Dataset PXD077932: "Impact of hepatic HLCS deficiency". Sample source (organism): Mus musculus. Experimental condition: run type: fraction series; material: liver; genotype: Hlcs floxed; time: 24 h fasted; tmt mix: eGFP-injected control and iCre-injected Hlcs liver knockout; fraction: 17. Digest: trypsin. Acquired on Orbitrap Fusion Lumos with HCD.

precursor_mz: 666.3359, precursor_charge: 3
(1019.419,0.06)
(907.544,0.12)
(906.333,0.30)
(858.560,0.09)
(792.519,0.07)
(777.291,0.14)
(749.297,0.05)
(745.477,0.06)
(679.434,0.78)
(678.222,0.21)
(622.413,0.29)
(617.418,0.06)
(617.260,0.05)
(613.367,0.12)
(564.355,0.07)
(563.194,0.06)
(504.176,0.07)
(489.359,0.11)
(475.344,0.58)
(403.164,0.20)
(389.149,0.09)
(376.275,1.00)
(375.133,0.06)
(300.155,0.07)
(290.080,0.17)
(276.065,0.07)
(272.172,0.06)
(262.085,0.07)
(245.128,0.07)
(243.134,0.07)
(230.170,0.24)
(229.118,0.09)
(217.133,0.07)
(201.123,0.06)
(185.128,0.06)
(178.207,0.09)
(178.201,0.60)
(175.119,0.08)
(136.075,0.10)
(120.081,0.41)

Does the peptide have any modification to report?
Yes, the peptide carries carbamidomethylation on C1, carbamidomethylation on C4 and a TMT 6/10/11-plex tag on K15.

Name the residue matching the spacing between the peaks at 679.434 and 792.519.
A difference of 113.085 is observed; it matches leucine or isoleucine (L/I), residue mass 113.084.

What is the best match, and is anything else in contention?
C(cam)ELC(cam)DVELADLGFVK(tmt) (confident, 99%)

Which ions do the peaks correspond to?
  376.275 y1
  679.434 y4
  475.344 y2
  120.081 Imm-F
  906.333 b7
  622.413 y3
  230.170 whole tag
  678.222 b5
  403.164 b3
  290.080 b2
  777.291 b6
  907.544 y6
  389.149 LC(cam)D internal
  229.118 VE internal
  504.176 C(cam)DVE internal
  792.519 y5
  300.155 LAD internal
  276.065 C(cam)D internal
  262.085 a2
  243.134 EL internal
  375.133 C(cam)DV internal
  563.194 b4
  201.123 VE-CO internal
  1019.419 b8
  185.128 LA internal
  749.297 a6

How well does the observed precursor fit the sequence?
The theoretical m/z is 666.3356, which gives an error of +0.5 ppm.